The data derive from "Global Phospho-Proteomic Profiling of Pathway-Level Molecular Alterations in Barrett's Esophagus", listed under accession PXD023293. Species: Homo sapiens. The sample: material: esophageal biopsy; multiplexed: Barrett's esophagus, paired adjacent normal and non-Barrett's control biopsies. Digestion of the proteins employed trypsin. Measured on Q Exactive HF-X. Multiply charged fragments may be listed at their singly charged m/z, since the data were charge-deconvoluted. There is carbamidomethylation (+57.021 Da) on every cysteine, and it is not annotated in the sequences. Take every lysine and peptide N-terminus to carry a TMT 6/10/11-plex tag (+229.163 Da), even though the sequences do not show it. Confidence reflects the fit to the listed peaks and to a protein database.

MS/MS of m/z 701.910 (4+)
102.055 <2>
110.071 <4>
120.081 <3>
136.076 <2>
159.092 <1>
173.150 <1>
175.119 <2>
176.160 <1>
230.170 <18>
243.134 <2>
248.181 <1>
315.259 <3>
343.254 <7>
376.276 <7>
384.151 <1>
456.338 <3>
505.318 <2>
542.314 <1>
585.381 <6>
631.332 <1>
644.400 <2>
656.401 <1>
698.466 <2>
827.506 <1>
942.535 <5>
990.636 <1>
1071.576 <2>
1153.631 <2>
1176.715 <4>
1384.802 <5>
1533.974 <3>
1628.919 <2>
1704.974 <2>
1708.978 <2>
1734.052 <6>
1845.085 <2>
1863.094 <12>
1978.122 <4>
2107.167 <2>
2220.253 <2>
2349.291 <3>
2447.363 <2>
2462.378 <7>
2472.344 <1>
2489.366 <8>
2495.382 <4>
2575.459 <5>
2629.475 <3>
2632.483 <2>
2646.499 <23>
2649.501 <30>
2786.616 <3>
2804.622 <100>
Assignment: IIEIEDEAEKWQKEK (very strong, 99%)
Modifications: only the fixed ones
Elemental formula: C116[13C]16H214N24[15N]4O37
Explained intensity: 64%
Backbone bonds with an ion: 12 of 14
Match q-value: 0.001
Protein match: Tripartite motif-containing protein 29 (TRIM29, Q14134)
Protein positions: 282-296
Organism: Homo sapiens
Fragment annotation:
102.055 <2> [Imm-E]
110.071 <4> [?]
120.081 <3> [?]
136.076 <2> [?]
159.092 <1> [Imm-W]
173.150 <1> [?]
175.119 <2> [?]
176.160 <1> [?]
230.170 <18> [tag ion]
243.134 <2> [?]
248.181 <1> [?]
315.259 <3> [a1]
343.254 <7> [b1]
376.276 <7> [y1]
384.151 <1> [?]
456.338 <3> [b2]
505.318 <2> [y2]
542.314 <1> [?]
585.381 <6> [b3]
631.332 <1> [?]
644.400 <2> [?]
656.401 <1> [?]
698.466 <2> [b4]
827.506 <1> [b5]
942.535 <5> [b6]
990.636 <1> [y4]
1071.576 <2> [b7]
1153.631 <2> [?]
1176.715 <4> [y5]
1384.802 <5> [?]
1533.974 <3> [y6]
1628.919 <2> [b10]
1704.974 <2> [?]
1708.978 <2> [?]
1734.052 <6> [y8]
1845.085 <2> [y9-H2O]
1863.094 <12> [y9]
1978.122 <4> [y10]
2107.167 <2> [y11]
2220.253 <2> [y12]
2349.291 <3> [y13]
2447.363 <2> [?]
2462.378 <7> [y14]
2472.344 <1> [?]
2489.366 <8> [?]
2495.382 <4> [?]
2575.459 <5> [?]
2629.475 <3> [?]
2632.483 <2> [?]
2646.499 <23> [?]
2649.501 <30> [?]
2786.616 <3> [?]
2804.622 <100> [parent]